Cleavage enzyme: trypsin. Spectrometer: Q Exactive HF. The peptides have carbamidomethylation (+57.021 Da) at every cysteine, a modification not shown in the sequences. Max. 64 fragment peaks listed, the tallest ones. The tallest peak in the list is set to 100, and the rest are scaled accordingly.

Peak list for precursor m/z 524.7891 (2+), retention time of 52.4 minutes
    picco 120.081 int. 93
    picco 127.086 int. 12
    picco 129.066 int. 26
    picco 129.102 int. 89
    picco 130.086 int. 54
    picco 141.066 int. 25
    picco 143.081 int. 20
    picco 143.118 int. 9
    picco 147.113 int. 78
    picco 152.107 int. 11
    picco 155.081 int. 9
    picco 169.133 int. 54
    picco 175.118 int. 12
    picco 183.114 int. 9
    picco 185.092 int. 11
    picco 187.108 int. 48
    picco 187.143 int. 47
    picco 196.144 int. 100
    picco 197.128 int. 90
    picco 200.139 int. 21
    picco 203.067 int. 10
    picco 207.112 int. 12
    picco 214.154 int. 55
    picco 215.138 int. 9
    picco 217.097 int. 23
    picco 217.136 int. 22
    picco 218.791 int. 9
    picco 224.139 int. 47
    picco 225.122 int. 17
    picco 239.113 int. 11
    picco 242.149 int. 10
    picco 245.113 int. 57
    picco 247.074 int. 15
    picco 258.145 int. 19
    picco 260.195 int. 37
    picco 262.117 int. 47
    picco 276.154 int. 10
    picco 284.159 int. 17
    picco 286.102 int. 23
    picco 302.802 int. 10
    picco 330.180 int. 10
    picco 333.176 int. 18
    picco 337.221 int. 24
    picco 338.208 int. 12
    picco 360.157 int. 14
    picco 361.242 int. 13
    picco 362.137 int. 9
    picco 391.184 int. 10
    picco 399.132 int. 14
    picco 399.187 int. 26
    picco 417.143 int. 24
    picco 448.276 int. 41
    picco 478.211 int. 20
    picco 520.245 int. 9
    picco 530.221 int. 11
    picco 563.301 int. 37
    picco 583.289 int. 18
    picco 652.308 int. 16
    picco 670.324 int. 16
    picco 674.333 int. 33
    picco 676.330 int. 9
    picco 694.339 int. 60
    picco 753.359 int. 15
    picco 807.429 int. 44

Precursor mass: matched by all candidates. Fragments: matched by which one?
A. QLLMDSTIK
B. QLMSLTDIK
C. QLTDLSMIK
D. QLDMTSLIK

Answer: A (QLLMDSTIK).

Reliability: high
Peak assignments:
129.102 → y1-H2O
130.086 → y1-NH3
147.113 → y1
214.154 → a2
224.139 → b2-H2O
225.122 → b2-NH3
242.149 → b2
260.195 → y2
337.221 → b3-H2O
338.208 → b3-NH3
360.157 → internal LMD
361.242 → y3
448.276 → y4
563.301 → y5
583.289 → b5-H2O
670.324 → b6-H2O
676.330 → y6-H2O
694.339 → y6
807.429 → y7